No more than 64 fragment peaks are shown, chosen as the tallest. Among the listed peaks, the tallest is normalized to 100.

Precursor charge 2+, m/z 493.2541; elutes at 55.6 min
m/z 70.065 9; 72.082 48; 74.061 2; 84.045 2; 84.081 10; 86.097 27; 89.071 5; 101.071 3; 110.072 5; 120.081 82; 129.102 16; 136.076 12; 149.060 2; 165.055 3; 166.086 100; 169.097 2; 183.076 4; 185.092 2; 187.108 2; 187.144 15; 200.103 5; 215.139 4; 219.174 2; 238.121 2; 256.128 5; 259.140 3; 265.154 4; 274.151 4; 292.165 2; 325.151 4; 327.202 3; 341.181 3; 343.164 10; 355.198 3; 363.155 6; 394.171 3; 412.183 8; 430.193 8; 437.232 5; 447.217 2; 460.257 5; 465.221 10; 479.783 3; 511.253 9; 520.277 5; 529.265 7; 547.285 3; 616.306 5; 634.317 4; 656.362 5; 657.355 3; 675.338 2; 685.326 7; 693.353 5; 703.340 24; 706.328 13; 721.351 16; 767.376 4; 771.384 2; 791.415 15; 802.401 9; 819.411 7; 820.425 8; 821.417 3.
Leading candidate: KYPASSSVF
Conf.: 99%
Modifications: none | Calculated monoisotopic mass: 984.4916 Da | Error: +2.0 ppm | Explained intensity: 62% | Backbone bonds with an ion: 6 of 8 | Protein's organism: Homo sapiens
Matched peaks: 70.07 [Imm-P] | 72.08 [Imm-V] | 84.08 [Imm-K-NH3] | 120.08 [Imm-F] | 136.08 [Imm-Y] | 166.09 [y_1] | 169.10 [internal-PA] | 187.11 [internal-SV] | 238.12 [internal-PAS-H2O] | 256.13 [internal-PAS] | 265.15 [y_2] | 274.15 [b_5++] | 292.17 [b_2] | 430.19 [internal-PASSS] | 460.26 [b_4] | 529.27 [internal-PASSSV] | 547.29 [b_5] | 616.31 [b_6-H2O] | 634.32 [b_6] | 693.35 [a_7] | 703.34 [b_7-H2O] | 721.35 [b_7] | 802.40 [b_8-H2O] | 820.43 [b_8]

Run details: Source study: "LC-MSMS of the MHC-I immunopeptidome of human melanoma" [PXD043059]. Organism(s): Homo sapiens. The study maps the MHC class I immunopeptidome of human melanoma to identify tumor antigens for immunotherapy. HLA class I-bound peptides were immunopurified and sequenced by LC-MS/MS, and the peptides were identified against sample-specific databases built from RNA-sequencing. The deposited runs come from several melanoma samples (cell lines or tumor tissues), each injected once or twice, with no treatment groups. Recorded for this sample: extract: MHC class I immunoprecipitated peptides. Sample preparation did not include digestion with a protease. Acquisition instrument: orbitrap.